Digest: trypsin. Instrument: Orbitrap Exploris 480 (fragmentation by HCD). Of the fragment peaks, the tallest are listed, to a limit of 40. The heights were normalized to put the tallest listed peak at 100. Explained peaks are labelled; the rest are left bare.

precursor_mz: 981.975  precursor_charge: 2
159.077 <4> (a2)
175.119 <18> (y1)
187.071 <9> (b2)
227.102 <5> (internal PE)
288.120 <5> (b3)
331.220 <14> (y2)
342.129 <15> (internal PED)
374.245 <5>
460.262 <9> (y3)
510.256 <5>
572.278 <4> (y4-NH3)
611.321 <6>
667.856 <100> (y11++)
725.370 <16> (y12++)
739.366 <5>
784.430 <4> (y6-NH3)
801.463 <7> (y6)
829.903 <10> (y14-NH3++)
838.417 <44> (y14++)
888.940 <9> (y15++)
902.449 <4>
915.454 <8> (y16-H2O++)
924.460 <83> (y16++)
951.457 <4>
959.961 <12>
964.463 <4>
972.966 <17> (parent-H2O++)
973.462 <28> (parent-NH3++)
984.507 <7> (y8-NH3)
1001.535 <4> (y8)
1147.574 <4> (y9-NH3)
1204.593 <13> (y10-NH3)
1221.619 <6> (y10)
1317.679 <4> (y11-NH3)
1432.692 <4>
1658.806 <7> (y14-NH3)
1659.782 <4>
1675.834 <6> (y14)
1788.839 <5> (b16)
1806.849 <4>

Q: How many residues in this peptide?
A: It has 17 residues.

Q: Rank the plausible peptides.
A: DATPEDLGYAELVEERR
Match confidence: firm

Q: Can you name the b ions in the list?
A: b2, b3 and b16.

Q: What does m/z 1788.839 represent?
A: m/z 1788.839 corresponds to b16, i.e. the first 16 residues (DATPEDLGYAELVEER), charge 1+.

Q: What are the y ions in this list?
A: y1, y2, y3, y6, y8, y10, y11, y12, y14, y15 and y16.

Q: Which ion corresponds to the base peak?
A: The peak at m/z 667.856 is assigned to y11++, which represents the last 11 residues (LGYAELVEERR), charge 2+.